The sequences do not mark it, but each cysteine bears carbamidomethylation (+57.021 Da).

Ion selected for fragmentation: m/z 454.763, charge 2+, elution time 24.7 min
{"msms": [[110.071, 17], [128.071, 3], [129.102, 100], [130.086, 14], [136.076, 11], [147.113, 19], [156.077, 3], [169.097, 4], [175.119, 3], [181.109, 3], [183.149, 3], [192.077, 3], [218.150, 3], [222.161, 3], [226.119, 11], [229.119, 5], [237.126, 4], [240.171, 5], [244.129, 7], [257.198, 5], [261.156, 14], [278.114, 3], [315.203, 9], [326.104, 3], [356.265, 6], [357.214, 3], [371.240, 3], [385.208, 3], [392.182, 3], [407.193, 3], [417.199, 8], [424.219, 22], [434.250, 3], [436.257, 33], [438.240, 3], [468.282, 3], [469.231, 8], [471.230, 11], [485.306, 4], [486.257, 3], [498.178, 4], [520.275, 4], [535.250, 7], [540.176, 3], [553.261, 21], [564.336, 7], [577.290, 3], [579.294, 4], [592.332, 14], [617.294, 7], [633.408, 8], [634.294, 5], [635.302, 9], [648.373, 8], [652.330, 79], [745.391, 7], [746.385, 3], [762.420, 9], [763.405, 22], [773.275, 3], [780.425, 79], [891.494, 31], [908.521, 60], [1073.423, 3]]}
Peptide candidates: {"KKVEYNK": 0.99}
Theoretical neutral mass: 907.5127 Da; Intensity explained: 69%; Order not fixed by the main ion series: none
Annotation: y1-H2O (129.102); y5 (652.330); y6 (780.425); precursor (908.521); y6-NH3 (763.405); y3 (424.219); y4 (553.261); y1 (147.113); y1-NH3 (130.086); y2 (261.156); immonium Y (136.076); b6 (762.420); y5-NH3 (635.302); b5 (648.373); y2-NH3 (244.129); y4-H2O (535.250); b6-NH3 (745.391); b3 (356.265); b2 (257.198); int. VE (229.119); b2-NH3 (240.171); b4 (485.306); int. KVEY (520.275); y3-NH3 (407.193); int. VEY (392.182); int. KVE (357.214); int. YN (278.114); b4-NH3 (468.282)

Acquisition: Enzyme used for proteolysis: trypsin. The instrument used was Orbitrap Exploris 480.